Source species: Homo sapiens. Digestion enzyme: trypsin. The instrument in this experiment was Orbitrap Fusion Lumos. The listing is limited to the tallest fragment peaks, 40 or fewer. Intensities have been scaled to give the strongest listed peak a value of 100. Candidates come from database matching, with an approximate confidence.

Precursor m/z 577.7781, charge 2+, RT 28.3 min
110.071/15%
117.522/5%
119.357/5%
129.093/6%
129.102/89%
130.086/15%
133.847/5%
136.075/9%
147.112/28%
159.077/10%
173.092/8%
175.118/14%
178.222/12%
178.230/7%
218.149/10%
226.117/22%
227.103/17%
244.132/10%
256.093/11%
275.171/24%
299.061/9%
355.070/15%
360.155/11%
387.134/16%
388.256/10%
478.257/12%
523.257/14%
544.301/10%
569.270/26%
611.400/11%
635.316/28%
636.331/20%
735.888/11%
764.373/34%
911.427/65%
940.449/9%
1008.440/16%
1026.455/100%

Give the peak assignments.
y1-18 (129.10), y1-17 (130.09), y1 (147.11), y2 (218.15), b2-18 (226.12), b2-17 (227.10), b2 (244.13), y3 (275.17), y4 (388.26), precursor-17^2 (569.27), y6 (635.32), y8 (911.43), b9 (1008.44), y9 (1026.46)

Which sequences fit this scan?
* KDFESC[+57.0215]LGAK, 99%

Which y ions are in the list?
y1, y2, y3, y4, y6, y8 and y9.

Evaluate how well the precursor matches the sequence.
From the calculated m/z, 577.7792, an error of -1.8 ppm follows.

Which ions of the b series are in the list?
b2 and b9.